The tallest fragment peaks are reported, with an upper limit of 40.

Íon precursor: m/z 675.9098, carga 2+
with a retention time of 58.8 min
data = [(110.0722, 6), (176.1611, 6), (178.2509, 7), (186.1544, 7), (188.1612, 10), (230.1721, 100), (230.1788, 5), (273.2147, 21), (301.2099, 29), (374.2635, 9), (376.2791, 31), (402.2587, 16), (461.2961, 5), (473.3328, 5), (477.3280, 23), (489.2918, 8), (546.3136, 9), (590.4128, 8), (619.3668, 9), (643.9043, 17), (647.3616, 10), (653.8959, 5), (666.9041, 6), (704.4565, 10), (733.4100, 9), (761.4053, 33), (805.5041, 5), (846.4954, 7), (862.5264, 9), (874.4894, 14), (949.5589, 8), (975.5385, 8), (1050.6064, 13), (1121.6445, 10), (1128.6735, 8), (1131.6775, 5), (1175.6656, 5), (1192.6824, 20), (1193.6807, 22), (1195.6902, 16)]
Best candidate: (+229.16)-ATSGTNLTK(+229.16) - 99%
Modified residues: a TMT 6/10/11-plex tag on the N-terminus and a TMT 6/10/11-plex tag on K9
Elemental formula: C52[13C]8H105N13[15N]2O19
Precursor error: +9.6 ppm
Bond coverage: 8 of 8
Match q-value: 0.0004
From protein: Na/Pi-cotransporter II-related protein (Dhaf_0173, B8FZF8)
Residues: 409-417
Observed mass: 1349.805 Da
Order not fixed by the main ion series: none
Labelled peaks: {"intact tag": 230.1721, "a1": 273.2147, "b1": 301.2099, "a2": 374.2635, "y1": 376.2791, "b2": 402.2587, "a3": 461.2961, "y2": 477.3280, "b3": 489.2918, "b4": 546.3136, "y3": 590.4128, "a5": 619.3668, "b5": 647.3616, "precursor-H2O++": 666.9041, "y4": 704.4565, "a6": 733.4100, "b6": 761.4053, "y5": 805.5041, "a7": 846.4954, "y6": 862.5264, "b7": 874.4894, "y7": 949.5589, "b8": 975.5385, "y8": 1050.6064}

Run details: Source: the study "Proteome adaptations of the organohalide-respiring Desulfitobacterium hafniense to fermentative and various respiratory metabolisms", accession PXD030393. The biological material was derived from Desulfitobacterium hafniense DCB-2. Sample conditions: strain: DCB-2; material: cells; extract: OFF-Gel peptide fraction; fraction: 12. Protein digestion was performed with trypsin. Peptides were fragmented with HCD and the spectra were recorded on Orbitrap Fusion Lumos.